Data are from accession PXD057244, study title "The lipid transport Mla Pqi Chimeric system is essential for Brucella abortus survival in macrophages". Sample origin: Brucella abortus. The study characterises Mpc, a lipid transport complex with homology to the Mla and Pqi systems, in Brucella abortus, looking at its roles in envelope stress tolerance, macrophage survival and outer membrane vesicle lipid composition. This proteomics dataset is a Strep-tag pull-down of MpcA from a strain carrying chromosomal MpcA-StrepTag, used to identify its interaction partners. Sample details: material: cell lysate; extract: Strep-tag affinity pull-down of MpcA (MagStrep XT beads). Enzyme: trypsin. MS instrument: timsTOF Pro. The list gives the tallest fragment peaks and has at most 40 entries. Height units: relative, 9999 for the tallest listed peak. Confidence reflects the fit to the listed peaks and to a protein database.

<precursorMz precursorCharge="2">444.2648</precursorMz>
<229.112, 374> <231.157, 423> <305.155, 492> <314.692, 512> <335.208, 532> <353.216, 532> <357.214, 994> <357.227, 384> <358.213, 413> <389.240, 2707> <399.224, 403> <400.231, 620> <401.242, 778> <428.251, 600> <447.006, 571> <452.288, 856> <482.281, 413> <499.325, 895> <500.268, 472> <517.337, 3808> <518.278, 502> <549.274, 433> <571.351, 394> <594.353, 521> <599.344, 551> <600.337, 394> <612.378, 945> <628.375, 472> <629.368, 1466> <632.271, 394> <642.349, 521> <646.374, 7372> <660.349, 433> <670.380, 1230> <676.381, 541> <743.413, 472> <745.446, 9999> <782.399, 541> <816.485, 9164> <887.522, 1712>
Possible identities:
  AAVEKIEK (confidence 99%)
Mods: none
Formula: C39H70N10O13
Explained intensity: 74%
Cleavages seen: 6 of 7
Protein match: Large ribosomal subunit protein uL15 (rplO, Q57CS7)
Location: 136-143
Precursor neutral mass: 886.515 Da
Residues the ladder does not order: E7-K8
What each peak is:
| m/z | ion |
|---|---|
| 314.692 | y5-18(2+) |
| 357.214 | int VEK |
| 389.240 | y3 |
| 400.231 | y7-17(2+) |
| 428.251 | int AVEK |
| 499.325 | y4-18 |
| 517.337 | y4 |
| 594.353 | b6-18 |
| 612.378 | b6 |
| 628.375 | y5-18 |
| 646.374 | y5 |
| 745.446 | y6 |
| 816.485 | y7 |
| 887.522 | precursor |